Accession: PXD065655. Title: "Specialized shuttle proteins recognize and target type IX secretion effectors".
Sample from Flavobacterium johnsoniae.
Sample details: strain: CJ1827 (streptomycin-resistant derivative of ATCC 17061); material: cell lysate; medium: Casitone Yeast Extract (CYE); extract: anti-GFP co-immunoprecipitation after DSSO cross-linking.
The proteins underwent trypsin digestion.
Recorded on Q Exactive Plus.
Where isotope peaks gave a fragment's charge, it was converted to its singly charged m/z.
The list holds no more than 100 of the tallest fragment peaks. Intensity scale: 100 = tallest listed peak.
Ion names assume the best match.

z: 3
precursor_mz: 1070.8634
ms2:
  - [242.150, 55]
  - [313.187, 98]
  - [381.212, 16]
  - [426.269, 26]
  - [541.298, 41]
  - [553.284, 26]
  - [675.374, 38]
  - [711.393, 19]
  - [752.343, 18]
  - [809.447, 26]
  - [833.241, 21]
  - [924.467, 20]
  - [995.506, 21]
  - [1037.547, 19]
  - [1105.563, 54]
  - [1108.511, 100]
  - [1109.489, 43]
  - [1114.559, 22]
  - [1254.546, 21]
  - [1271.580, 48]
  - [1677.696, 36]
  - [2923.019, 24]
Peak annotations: {"242.150": "b2+", "313.187": "b3+", "381.212": "y3+", "426.269": "b4+", "541.298": "b5+", "752.343": "y6+", "1105.563": "b11-H2O+", "1108.511": "y10+", "1254.546": "y11-NH3+", "1271.580": "y11+", "1677.696": "y15+"}
Assignment: [Carbamidomethyl]-ALAIDPQNATALLAIGDAYYGANNQNEAYK (confidence 40%)
Observed mass: 3209.568 Da